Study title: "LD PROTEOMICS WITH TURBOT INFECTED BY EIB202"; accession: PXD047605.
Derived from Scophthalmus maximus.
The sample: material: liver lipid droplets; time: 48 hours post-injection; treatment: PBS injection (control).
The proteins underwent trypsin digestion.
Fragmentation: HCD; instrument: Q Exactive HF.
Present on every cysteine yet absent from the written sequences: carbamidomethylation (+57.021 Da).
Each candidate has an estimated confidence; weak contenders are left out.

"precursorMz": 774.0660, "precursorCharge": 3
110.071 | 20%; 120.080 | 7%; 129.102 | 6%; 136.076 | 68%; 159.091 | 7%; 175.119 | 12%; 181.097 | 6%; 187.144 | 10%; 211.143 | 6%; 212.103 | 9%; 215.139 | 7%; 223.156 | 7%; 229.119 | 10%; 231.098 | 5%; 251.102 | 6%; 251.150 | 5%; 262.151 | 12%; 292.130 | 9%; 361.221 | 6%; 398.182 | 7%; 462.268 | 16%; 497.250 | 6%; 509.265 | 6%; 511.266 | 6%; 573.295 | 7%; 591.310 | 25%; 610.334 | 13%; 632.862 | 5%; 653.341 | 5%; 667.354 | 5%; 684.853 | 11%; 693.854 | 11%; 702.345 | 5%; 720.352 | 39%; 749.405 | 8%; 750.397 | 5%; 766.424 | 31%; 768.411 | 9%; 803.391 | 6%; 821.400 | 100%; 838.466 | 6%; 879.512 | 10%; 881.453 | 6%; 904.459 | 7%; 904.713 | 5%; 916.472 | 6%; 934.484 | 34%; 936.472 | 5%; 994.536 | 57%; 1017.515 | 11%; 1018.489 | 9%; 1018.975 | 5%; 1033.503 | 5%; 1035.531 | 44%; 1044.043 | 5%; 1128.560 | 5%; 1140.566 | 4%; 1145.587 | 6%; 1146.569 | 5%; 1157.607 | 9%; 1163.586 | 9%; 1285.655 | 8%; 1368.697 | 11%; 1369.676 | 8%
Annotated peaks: 821.40 = y7; 136.08 = imm. Y; 994.54 = b9; 1035.53 = y9; 720.35 = y6; 934.48 = y8; 766.42 = b7; 591.31 = y5; 462.27 = y4; 610.33 = b5; 175.12 = y1; 262.15 = y2; 1368.70 = b12-H2O; 1017.52 = y9-H2O; 229.12 = int LD; 187.14 = int TL-CO; 879.51 = b8; 1157.61 = b10; 1163.59 = y10; 292.13 = int YQ; 1285.66 = b11; 749.41 = b7-NH3; 1369.68 = b12-NH3; 159.09 = imm. W; 573.30 = y5-H2O; 215.14 = int TL; 398.18 = int PWN; 361.22 = y3; 803.39 = y7-H2O; 211.14 = b2; 497.25 = int PWNV; 1145.59 = y10-H2O; 511.27 = b4; 916.47 = y8-H2O; 509.27 = y9-H2O++; 653.34 = int PWNVGV; 667.35 = b6; 702.35 = y6-H2O; 1146.57 = y10-NH3; 231.10 = int TE; 1140.57 = b10-NH3
Peptide call: LPWNVGVLDYQTLTEETVSR
Reliability: 99%
Modifications: none | Chemical formula: C104H162N26O34 | Calculated mass: 2319.1747 Da | Cleavages seen: 17 of 19 | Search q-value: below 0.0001 | Source protein: Complement component C9 (LOC118284495, A0A8D3D4C1) | Position in protein: 189-208 | Protein's organism: Scophthalmus maximus | Stretches of unproven order: L1-P2, W3-N4